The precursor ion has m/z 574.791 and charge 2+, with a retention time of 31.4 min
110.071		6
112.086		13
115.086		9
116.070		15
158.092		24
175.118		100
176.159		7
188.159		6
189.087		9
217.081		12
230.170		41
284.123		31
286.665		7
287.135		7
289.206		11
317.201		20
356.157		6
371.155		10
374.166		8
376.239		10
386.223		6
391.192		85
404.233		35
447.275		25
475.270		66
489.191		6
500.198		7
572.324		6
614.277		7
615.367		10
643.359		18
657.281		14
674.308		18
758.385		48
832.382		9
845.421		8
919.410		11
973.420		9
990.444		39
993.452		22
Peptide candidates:
1) (tmt)-SSAPADSER | 99%
Calculated monoisotopic mass: 1147.5672 Da
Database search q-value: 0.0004
Protein match: G patch domain-containing protein 8 (GPATCH8, Q9UKJ3)
Neutral mass: 1147.567 Da
Order not shown by the fragments: none
Explained peaks: y1 at 175.118; y3 at 391.192; b3 at 475.270; b6 at 758.385; tag ion at 230.170; b2 at 404.233; internal-PAD at 284.123; a3 at 447.275; y1-NH3 at 158.092; b1 at 317.201; b5 at 643.359; y6 at 674.308; y6-NH3 at 657.281; Imm-R-NH3 at 112.086; internal-SE at 217.081; a1 at 289.206; internal-PADS at 371.155; a2 at 376.239; a5 at 615.367; y8 at 832.382; internal-SE-CO at 189.087; b7 at 845.421; y3-NH3 at 374.166; internal-PADSE at 500.198; y2-NH3 at 287.135; b4 at 572.324; b2-H2O at 386.223; y4-NH3 at 489.191

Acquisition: The sample was prepared from Homo sapiens. The digesting enzyme was trypsin. What were the spectra measured on? Q Exactive.